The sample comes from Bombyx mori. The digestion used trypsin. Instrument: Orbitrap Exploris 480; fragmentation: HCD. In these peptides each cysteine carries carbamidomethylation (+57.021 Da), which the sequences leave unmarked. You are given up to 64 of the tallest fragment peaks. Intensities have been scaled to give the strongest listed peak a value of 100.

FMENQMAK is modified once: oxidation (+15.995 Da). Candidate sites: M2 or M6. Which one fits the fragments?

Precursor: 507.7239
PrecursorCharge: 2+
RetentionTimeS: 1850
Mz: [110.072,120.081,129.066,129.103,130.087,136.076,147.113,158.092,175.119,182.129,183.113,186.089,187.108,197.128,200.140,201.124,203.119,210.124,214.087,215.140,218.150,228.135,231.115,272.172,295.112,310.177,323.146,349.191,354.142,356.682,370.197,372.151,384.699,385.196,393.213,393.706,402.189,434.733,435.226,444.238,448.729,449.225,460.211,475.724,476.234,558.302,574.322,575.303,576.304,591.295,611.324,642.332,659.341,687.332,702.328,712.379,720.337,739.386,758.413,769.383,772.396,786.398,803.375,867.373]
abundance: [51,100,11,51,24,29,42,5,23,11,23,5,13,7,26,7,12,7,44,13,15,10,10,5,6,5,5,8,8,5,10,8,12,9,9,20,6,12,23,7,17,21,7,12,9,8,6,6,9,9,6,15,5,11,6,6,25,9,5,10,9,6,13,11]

The site is M2, and the peptide is written FM[Oxidation]ENQMAK. For y3 at 349.191, y5 at 591.295 and y6 at 720.337, M2 gives a match and placement on M6 gives none.

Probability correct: 99%
Annotation: 147.113 = y1, 218.150 = y2, 349.191 = y3, 591.295 = y5, 720.337 = y6, 867.373 = y7, 295.112 = b2, 129.103 = y1-H2O, 130.087 = y1-NH3, 200.140 = y2-H2O, 201.124 = y2-NH3, 702.328 = y6-H2O, 803.375 = y7-CH4SO, 231.115 = b2-CH4SO, 475.724 = precursor-CH4SO²⁺, 354.142 = ENQ-H2O internal, 372.151 = ENQ internal, 120.081 = F immonium